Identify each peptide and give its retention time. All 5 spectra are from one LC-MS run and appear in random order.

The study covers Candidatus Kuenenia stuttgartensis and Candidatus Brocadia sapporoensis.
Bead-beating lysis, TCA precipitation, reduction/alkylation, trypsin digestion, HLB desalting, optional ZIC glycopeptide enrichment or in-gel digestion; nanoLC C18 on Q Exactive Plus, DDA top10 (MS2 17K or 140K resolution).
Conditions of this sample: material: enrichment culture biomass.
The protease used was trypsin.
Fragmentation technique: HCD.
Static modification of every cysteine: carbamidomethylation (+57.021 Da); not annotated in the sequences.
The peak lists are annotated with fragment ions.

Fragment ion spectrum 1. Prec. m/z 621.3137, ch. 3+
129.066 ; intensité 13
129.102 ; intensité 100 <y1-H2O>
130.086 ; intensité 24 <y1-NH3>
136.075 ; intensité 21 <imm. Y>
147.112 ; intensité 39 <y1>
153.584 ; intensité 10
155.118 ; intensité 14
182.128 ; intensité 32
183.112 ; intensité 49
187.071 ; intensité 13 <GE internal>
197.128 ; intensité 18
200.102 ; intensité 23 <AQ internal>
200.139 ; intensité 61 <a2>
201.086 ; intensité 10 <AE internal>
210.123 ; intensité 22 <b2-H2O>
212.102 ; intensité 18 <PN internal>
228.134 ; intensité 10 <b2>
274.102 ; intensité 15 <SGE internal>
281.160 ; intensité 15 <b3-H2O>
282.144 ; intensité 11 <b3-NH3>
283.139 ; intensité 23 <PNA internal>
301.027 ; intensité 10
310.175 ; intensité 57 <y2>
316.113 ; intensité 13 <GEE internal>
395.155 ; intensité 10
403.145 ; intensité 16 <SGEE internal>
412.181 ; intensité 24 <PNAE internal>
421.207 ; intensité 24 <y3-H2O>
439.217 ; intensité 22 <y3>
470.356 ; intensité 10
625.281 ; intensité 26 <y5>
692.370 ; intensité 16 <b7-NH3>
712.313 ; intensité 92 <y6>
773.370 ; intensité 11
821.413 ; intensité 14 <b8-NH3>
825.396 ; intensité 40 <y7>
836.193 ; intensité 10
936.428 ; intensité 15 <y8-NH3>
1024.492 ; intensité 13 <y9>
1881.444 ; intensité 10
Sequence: QVAKPNAEAQLSGEEYK - 0.99
Elution time: 13.4 minutes

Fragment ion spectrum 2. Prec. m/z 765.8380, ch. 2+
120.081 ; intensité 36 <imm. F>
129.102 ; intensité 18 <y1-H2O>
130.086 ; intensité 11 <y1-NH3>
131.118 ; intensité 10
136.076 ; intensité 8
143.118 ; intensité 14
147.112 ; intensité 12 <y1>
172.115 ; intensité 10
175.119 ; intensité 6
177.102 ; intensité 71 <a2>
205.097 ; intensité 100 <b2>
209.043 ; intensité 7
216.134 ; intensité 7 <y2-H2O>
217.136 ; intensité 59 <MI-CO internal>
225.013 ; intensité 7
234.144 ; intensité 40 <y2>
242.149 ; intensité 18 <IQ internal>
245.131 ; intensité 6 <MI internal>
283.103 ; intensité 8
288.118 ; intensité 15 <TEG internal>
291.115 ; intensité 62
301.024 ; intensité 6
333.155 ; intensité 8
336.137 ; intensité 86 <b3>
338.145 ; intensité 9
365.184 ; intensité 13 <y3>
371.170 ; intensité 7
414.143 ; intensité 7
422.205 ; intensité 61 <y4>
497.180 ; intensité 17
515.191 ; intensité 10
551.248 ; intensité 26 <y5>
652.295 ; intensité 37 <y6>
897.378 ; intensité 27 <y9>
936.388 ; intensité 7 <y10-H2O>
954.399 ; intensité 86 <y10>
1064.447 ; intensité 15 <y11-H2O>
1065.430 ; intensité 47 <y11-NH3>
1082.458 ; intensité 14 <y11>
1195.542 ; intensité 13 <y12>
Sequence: GFMIQGGGMTEGMSK - 0.99
Elution time: 20.6 minutes

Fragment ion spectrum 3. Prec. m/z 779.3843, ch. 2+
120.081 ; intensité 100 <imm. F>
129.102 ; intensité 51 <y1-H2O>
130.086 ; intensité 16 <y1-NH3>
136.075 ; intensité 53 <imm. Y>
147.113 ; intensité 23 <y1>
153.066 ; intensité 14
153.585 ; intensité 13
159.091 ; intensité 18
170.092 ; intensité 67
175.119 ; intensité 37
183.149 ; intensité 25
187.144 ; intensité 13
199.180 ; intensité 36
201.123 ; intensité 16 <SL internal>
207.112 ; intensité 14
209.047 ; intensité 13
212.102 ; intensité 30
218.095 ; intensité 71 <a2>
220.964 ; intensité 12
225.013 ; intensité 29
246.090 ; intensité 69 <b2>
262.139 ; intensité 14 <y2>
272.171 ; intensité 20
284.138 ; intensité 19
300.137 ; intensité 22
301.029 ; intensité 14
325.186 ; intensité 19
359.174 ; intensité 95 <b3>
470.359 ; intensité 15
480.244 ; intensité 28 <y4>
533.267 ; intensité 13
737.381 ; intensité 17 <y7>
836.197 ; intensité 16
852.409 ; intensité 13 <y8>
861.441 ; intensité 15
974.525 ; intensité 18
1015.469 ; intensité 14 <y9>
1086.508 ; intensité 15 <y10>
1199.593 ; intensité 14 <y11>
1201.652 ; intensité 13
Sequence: NMLIAYDGSLFADK - 0.99
Elution time: 29.3 minutes

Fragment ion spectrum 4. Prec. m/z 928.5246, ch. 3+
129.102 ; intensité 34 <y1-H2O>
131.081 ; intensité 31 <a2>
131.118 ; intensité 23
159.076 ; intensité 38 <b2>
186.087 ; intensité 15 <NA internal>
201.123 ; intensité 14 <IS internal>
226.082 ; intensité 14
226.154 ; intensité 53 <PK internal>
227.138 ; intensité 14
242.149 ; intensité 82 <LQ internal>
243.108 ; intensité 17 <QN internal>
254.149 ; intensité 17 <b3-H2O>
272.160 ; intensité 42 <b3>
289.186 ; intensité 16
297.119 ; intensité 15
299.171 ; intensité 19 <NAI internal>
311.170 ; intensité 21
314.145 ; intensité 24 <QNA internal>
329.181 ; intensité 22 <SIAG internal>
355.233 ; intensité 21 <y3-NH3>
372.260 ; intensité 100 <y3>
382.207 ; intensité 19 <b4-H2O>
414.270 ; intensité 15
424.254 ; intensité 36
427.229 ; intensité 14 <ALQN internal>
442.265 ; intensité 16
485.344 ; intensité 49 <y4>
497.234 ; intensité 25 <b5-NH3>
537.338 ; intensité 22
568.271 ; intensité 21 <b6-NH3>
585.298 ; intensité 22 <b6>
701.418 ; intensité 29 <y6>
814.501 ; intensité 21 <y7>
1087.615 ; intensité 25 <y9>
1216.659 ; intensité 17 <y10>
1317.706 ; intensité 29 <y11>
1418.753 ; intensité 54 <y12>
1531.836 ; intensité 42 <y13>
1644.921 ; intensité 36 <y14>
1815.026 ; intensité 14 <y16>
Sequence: SALQNAISIAGILLTTECIITDIPKK - 0.99
Elution time: 39.8 minutes

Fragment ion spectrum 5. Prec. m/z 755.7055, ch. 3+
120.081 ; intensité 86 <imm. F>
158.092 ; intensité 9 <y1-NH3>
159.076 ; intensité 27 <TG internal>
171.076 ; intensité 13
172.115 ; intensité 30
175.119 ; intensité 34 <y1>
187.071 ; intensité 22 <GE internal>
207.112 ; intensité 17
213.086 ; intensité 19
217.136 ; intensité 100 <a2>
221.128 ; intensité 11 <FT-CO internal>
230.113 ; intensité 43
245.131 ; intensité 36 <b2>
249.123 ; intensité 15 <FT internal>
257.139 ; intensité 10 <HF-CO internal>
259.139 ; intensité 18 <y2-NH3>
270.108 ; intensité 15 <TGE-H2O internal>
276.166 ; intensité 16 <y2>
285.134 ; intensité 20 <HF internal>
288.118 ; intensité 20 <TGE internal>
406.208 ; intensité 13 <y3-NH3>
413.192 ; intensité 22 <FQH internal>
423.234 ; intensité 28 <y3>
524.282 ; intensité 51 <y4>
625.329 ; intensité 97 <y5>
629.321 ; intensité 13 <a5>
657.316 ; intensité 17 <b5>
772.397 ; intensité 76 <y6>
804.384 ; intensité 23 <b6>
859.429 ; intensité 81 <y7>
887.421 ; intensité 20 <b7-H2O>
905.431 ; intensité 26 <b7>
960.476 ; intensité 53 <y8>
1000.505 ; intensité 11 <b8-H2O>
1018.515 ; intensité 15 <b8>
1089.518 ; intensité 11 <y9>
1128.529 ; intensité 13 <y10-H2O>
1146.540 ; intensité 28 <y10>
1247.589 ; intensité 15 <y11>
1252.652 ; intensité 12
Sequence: MLFQHFTLTGETSFTTFTR - 0.99
Elution time: 32.4 minutes